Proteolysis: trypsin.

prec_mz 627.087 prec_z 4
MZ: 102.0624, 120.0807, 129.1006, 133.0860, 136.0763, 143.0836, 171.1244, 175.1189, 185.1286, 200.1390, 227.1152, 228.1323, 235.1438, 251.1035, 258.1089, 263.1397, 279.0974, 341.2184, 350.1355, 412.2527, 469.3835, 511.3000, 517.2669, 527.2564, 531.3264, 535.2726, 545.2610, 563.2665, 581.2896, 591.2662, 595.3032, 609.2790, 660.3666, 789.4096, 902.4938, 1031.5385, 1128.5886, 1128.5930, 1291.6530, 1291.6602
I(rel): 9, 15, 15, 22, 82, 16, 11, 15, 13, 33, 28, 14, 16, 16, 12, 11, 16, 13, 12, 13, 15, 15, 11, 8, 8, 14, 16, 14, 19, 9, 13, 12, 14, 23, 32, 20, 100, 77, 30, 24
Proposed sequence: NLLAVAIAADYVYPEIEELKDR
Estimated probability: 0.99
Modifications: none
Elemental formula: C114H181N27O36
Calculated monoisotopic mass: 2504.3163 Da
Bond coverage: 11 of 21
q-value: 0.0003
Marked peaks:
y1: 175.1189
y4: 531.3264
y5: 660.3666
y6: 789.4096
y7: 902.4938
y8: 1031.5385
y9: 1128.5886
y10: 1291.6530
b2: 228.1323
b3: 341.2184
b4: 412.2527
a2: 200.1390
internal LA: 185.1286
internal YV-28: 235.1438
internal DY-28: 251.1035
internal AAD: 258.1089
internal YV: 263.1397
internal DY: 279.0974
internal ADY: 350.1355
Imm-Y: 136.0763